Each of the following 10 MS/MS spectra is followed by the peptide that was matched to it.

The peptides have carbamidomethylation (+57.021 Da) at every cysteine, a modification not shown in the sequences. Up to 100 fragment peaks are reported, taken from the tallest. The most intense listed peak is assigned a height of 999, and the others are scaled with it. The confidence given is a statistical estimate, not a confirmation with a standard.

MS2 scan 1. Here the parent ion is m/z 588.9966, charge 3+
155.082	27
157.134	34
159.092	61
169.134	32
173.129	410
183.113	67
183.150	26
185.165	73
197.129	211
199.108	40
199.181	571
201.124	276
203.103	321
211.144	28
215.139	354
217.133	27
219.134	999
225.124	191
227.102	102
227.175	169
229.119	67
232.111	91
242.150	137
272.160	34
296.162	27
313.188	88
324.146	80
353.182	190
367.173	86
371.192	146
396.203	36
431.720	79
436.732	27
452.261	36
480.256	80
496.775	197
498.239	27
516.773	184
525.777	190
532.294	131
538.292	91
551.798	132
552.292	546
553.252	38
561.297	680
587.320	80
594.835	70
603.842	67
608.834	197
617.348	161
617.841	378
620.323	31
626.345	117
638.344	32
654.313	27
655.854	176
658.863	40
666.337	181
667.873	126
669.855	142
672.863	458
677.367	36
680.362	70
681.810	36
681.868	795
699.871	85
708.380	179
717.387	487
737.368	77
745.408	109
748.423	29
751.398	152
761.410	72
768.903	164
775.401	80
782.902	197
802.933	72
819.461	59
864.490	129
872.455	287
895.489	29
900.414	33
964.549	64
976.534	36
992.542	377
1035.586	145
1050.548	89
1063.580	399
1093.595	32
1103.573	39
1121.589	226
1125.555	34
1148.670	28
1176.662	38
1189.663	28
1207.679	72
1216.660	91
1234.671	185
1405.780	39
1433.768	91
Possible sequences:
1. EIQPFHRAAAIQAISL (high, 90%)
Fragment matches:
219.134: y2
681.868: b12(2+)
561.297: b10(2+)
552.292: b10-H2O(2+)
717.387: b13(2+)
672.863: b12-H2O(2+)
617.841: b11(2+)
215.139: a2
201.124: y2-H2O
1121.589: b10
608.834: b11-H2O(2+)
225.124: b2-H2O
525.777: b9(2+)
353.182: b3-H2O
1234.671: b11
516.773: b9-H2O(2+)
708.380: b13-H2O(2+)
371.192: b3
242.150: int. IQ
538.292: int. PFHR
1433.768: b13
1216.660: b11-H2O
1050.548: b9
313.188: int. AIQ
680.362: int. PFHRAA
1103.573: b10-H2O
1405.780: a13
272.160: int. AIS
1093.595: a10

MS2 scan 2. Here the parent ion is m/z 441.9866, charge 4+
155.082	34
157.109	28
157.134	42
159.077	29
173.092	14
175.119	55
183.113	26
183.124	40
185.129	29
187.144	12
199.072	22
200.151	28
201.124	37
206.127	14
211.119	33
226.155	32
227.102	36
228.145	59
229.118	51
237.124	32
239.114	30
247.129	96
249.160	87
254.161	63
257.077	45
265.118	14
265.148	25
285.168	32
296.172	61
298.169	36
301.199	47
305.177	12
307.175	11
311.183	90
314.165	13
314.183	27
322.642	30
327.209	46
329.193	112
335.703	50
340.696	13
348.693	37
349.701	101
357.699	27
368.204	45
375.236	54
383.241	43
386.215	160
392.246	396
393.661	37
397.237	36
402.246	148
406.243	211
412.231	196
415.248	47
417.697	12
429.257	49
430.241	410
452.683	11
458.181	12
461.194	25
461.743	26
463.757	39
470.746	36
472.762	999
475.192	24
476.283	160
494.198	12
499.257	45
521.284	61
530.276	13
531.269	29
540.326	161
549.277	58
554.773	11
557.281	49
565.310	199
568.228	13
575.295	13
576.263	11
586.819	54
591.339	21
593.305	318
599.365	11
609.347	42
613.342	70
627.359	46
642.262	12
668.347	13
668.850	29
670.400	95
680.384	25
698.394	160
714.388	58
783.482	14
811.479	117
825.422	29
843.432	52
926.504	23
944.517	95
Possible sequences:
1. RATTYIDPRTGKSALD (high, 90%)
Fragment matches:
472.762: y9(2+)
430.241: b4
593.305: b5
565.310: a5
412.231: b4-H2O
540.326: int. PRTGK
402.246: a4
329.193: b3
247.129: y2
944.517: y9
311.183: b3-H2O
228.145: b2
586.819: y11(2+)
229.118: y2-H2O
301.199: a3
627.359: int. PRTGKS
463.757: y9-H2O(2+)
211.119: b2-NH3
200.151: a2
926.504: y9-H2O
530.276: y10(2+)
668.347: y12(2+)
575.295: b5-H2O

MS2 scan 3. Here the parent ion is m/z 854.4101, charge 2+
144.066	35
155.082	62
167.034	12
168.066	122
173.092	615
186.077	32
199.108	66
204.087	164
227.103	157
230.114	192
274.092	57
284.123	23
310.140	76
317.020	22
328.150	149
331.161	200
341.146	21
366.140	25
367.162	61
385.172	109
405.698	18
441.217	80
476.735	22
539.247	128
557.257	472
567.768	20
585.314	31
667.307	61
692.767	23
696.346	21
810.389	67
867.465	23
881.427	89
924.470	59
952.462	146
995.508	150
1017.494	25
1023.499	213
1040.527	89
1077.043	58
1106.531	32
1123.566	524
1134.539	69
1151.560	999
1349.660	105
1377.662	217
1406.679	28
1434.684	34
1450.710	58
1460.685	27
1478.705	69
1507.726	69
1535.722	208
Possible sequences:
1. RFTYQNAAAQPETGPG (very high, 99%)
Fragment matches:
1151.560: b10
173.092: y2
1123.566: a10
557.257: y6
1377.662: b12
1023.499: b9
1535.722: b14
331.161: y4
230.114: y3
227.103: int. PE
995.508: a9
328.150: int. PET
952.462: b8
539.247: y6-H2O
385.172: int. PETG
1349.660: a12
881.427: b7
310.140: int. PET-H2O
1507.726: a14
1478.705: b13
1134.539: b10-NH3
810.389: b6
199.108: int. PE-CO
155.082: y2-H2O
667.307: y7-H2O
924.470: a8
1450.710: a13
1460.685: b13-H2O
476.735: b8(2+)
696.346: b5
567.768: b10-NH3(2+)

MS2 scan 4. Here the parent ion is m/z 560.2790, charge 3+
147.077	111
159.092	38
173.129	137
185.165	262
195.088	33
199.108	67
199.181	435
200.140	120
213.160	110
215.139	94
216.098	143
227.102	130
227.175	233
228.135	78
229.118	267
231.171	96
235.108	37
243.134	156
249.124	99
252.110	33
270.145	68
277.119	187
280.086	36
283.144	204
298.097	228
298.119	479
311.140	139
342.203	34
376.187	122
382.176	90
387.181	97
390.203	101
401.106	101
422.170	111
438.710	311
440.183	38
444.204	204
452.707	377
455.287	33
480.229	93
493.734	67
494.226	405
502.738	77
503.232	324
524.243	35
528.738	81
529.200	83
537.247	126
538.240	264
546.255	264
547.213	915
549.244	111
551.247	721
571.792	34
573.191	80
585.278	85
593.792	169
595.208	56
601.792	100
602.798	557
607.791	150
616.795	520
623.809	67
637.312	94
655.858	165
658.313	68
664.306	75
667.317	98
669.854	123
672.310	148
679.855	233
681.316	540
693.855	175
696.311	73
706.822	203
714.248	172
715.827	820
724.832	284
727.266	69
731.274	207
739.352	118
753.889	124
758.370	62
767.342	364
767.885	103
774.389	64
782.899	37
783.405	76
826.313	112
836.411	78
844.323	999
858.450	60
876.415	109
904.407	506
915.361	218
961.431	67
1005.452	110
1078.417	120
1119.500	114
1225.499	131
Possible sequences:
1. DNYRFAHTNIESLV (very high, 99%)
Fragment matches:
715.827: b12-H2O(2+)
551.247: b9-H2O(2+)
681.316: b11(2+)
616.795: b10(2+)
904.407: b7
494.226: b8-H2O(2+)
452.707: b7(2+)
767.342: b6
503.232: b8(2+)
724.832: b12(2+)
607.791: b10-H2O(2+)
672.310: b11-H2O(2+)
739.352: a6
1119.500: b9
549.244: b4
213.160: y2-H2O
1005.452: b8
876.415: a7
231.171: y2
696.311: b5

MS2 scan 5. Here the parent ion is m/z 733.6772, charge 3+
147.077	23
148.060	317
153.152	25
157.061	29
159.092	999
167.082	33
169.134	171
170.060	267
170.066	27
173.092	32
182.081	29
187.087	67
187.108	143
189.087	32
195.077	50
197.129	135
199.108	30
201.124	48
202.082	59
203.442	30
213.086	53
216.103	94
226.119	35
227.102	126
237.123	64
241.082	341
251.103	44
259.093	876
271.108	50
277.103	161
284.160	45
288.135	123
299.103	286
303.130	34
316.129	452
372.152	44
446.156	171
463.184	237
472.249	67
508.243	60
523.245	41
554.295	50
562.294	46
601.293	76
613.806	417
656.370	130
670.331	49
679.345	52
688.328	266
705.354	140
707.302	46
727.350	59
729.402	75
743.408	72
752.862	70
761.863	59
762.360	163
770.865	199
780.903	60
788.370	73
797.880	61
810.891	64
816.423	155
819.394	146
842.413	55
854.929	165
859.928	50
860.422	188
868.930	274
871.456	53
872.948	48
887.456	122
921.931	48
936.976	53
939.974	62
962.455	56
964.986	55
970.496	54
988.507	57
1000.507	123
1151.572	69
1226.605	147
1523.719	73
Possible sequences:
1. DVTRESKATYSTNSPVWEE (very high, 99%)
Fragment matches:
159.092: immonium W
259.093: y2-H2O
316.129: int. WE
148.060: y1
868.930: b16(2+)
688.328: b6
463.184: y3
770.865: b14(2+)
860.422: b16-NH3(2+)
169.134: int. PV-CO
762.360: b14-NH3(2+)
277.103: y2
816.423: b7
819.394: b15(2+)
187.108: a2
197.129: int. PV
288.135: int. WE-CO
887.456: b8
601.293: b5
1151.572: b10
472.249: b4
761.863: b14-H2O(2+)
202.082: int. NS
727.350: b13(2+)
988.507: b9
970.496: b9-H2O
859.928: b16-H2O(2+)
670.331: b12(2+)
201.124: int. VT
284.160: int. SPV
251.103: int. YS
303.130: int. STN
173.092: int. AT
189.087: int. ST

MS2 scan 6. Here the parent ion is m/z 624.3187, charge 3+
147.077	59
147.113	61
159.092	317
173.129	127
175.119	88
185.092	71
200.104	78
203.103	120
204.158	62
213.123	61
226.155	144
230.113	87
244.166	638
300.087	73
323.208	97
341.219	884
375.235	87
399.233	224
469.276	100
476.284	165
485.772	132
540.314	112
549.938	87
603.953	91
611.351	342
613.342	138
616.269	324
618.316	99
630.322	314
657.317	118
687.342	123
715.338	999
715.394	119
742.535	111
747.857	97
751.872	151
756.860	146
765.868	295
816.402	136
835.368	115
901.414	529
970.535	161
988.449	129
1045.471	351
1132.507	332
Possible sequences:
1. DTDRQVWSGSKAAGAPPK (very high, 99%)
Fragment matches:
715.338: b6
341.219: y3
244.166: y2
901.414: b7
1045.471: b9
611.351: y7
1132.507: b10
616.269: b5
159.092: immonium W
765.868: b15(2+)
970.535: y11
756.860: b15-H2O(2+)
226.155: y2-H2O
485.772: y11(2+)
988.449: b8
687.342: a6
657.317: b12-H2O(2+)
540.314: y6
469.276: y5
618.316: precursor-H2O(3+)
323.208: y3-H2O
200.104: int. AAG
147.113: y1

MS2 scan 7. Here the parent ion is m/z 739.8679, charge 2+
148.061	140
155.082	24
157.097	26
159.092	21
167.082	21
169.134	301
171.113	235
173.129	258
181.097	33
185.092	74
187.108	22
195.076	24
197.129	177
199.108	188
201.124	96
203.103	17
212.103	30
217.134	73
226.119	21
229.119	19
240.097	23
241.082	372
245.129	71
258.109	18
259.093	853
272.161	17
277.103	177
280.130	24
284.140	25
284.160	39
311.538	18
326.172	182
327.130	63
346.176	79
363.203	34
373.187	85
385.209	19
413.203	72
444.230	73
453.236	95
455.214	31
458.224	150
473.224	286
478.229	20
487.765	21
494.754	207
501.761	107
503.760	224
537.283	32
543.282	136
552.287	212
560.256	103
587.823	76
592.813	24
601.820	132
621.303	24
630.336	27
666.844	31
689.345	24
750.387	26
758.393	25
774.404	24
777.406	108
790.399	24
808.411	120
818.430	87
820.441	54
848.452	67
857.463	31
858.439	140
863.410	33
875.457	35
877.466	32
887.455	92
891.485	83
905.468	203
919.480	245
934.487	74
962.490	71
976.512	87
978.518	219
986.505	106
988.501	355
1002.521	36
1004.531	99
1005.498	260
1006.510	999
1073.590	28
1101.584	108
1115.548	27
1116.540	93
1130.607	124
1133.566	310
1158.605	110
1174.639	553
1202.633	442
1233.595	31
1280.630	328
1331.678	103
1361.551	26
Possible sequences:
1. TPFQFRAASPVEE (very high, 99%)
Fragment matches:
1006.510: b9
259.093: y2-H2O
1174.639: a11
1202.633: b11
988.501: b9-H2O
1280.630: y11
1133.566: y10
169.134: int. PV-CO
473.224: y4
1005.498: y9
919.480: b8
171.113: a2
503.760: b9(2+)
978.518: a9
552.287: b10(2+)
494.754: b9-H2O(2+)
199.108: b2
326.172: int. PVE
277.103: y2
197.129: int. PV
148.061: y1
858.439: y8
543.282: b10-H2O(2+)
601.820: b11(2+)
777.406: b6
560.256: y5
1331.678: b12
201.124: int. VE-CO
1116.540: y10-NH3
373.187: int. PFQ
891.485: a8
346.176: b3
185.092: int. SP
217.134: int. PF-CO
413.203: int. SPVE
245.129: int. PF
284.160: int. SPV
181.097: b2-H2O
455.214: y4-H2O
1115.548: y10-H2O
157.097: int. SP-CO
689.345: y12(2+)
592.813: b11-H2O(2+)
621.303: b5
167.082: int. SP-H2O
229.119: int. VE

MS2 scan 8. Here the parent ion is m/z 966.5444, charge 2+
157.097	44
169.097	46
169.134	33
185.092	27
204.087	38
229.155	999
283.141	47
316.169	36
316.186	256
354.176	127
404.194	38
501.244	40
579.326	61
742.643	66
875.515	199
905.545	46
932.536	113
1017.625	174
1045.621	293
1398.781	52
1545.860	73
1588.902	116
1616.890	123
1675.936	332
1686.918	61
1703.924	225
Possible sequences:
1. GIPVYRFVLPANAFASPL (high, 90%)
Fragment matches:
229.155: y2
1675.936: a16
1045.621: b9
316.186: y3
1703.924: b16
1017.625: a9
354.176: int. PANA
1616.890: b15
1588.902: a15
932.536: b8
1545.860: b14
1686.918: b16-NH3
1398.781: b13
283.141: int. PAN
169.097: int. PA
157.097: int. SP-CO
501.244: int. PANAF
404.194: int. ANAF
185.092: int. SP

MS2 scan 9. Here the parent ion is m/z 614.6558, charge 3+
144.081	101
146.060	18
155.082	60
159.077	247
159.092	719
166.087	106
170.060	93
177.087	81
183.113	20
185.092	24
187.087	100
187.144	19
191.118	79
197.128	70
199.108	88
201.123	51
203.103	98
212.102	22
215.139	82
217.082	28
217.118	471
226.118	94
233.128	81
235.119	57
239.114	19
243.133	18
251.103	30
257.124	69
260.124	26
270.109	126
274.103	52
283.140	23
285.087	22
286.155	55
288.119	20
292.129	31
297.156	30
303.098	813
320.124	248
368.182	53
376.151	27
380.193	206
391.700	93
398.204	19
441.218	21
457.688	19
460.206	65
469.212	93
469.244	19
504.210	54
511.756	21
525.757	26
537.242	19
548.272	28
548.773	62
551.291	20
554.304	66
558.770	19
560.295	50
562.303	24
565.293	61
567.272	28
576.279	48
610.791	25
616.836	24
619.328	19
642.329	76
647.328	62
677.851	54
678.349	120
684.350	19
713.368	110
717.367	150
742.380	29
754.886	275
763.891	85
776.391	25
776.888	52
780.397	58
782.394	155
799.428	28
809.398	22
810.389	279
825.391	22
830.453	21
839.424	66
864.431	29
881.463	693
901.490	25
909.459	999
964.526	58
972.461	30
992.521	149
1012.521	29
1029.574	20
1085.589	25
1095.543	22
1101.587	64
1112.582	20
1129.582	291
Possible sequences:
1. ELYRPSFVHPGAATVPT (very high, 99%)
Fragment matches:
217.118: y2
1129.582: b9
754.886: b14-H2O(2+)
992.521: b8
713.368: b13(2+)
199.108: y2-H2O
763.891: b14(2+)
215.139: a2
642.329: b11(2+)
1101.587: a9
565.293: b9(2+)
964.526: a8
677.851: b12(2+)
562.303: b4
243.133: b2

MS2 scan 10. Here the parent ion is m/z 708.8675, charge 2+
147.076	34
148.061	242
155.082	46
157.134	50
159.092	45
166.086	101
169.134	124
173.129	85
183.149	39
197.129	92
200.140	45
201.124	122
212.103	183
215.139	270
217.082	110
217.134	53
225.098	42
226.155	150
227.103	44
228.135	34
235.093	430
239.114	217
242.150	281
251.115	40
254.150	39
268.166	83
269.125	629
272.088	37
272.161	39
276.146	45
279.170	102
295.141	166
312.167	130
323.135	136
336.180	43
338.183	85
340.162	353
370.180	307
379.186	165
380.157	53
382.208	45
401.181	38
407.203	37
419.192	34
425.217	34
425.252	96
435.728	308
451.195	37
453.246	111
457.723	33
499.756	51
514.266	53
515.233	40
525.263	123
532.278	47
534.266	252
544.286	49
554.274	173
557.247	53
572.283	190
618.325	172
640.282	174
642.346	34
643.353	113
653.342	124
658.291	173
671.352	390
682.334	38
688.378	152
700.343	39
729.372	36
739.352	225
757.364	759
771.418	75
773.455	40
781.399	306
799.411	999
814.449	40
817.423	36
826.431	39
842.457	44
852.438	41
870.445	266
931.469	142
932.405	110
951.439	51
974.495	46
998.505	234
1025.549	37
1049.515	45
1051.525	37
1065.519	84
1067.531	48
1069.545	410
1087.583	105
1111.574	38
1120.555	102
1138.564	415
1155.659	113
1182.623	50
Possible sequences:
1. HTVSFVQPNGAIF (very high, 99%)
Fragment matches:
799.411: b7
269.125: int. PNG
1138.564: b11
671.352: b6
340.162: int. QPN
781.399: b7-H2O
242.150: int. GAI
534.266: b10(2+)
239.114: b2
572.283: b5
554.274: b5-H2O
618.325: y6
653.342: b6-H2O
525.263: b10-H2O(2+)
643.353: a6
453.246: int. PNGAI
1120.555: b11-H2O
279.170: y2
166.086: y1
338.183: b3
771.418: a7
544.286: a5
1067.531: b10
1049.515: b10-H2O
336.180: b6(2+)
407.203: b4-H2O
425.217: b4

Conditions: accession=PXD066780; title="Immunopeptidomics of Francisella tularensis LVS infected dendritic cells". MHC-II (I-Ab) complexes were immunoprecipitated with Y-3P antibody, acid-eluted and cleaned by SCX and C18 solid-phase extraction. Bacterial pellets were lysed in SDC and digested with Lys-C/trypsin. Nano-LC C18 reversed phase with positive-mode HCD DDA on a Q Exactive. No digest: the peptides were measured without adding a protease. Instrument | Q Exactive.